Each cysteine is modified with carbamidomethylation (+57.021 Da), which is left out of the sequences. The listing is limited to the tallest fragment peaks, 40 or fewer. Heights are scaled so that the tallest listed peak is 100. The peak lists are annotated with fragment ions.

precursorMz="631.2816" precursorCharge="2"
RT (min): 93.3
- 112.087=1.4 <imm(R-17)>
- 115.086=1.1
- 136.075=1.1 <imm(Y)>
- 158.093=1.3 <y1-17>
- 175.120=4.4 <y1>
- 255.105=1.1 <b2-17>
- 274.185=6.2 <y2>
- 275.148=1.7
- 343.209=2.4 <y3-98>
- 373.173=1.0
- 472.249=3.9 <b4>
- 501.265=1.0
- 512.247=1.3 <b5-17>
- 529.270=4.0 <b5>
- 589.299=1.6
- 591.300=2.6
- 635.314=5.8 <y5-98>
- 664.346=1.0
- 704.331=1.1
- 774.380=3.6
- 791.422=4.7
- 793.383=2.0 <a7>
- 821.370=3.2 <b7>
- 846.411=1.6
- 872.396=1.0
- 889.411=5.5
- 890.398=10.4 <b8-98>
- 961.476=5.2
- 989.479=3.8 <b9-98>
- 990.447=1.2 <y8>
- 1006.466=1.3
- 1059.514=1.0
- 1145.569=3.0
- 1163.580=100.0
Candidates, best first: {"DRSLGYES[+79.9663]VR": 0.80, "SGLDRYES[+79.9663]VR": 0.20}
Neutral mass: 1260.549 Da

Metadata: The sample: organism: Physcomitrella patens. Peptides were generated by digestion with trypsin. Recorded on TripleTOF 5600.